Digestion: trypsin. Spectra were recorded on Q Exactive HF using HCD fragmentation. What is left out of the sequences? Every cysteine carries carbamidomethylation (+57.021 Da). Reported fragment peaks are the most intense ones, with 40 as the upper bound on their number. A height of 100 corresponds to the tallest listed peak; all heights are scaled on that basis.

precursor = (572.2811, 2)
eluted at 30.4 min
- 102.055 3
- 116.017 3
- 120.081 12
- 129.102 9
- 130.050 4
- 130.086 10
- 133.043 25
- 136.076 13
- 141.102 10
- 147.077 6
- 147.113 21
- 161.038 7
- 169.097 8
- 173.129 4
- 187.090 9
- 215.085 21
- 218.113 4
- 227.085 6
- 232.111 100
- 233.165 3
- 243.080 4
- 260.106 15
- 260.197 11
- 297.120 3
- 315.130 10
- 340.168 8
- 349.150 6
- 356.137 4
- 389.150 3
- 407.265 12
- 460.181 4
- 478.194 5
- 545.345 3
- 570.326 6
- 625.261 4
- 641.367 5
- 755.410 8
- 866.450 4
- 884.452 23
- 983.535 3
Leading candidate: CVENAYFIK [0.99]
Molecular formula: C52H78N12O15S | Mass error: +4.0 ppm | Order not shown by the fragments: C1-V2
What each peak is: 232.111 a(2), 133.043 a(1), 884.452 y(7), 147.113 y(1), 260.106 b(2), 136.076 immonium Y, 120.081 immonium F, 407.265 y(3), 260.197 y(2), 130.086 y(1)-NH3, 315.130 ENA internal, 129.102 y(1)-H2O, 755.410 y(6), 570.326 y(4), 349.150 NAY internal, 641.367 y(5), 478.194 ENAY internal, 297.120 ENA-H2O internal, 102.055 immonium E, 389.150 b(3)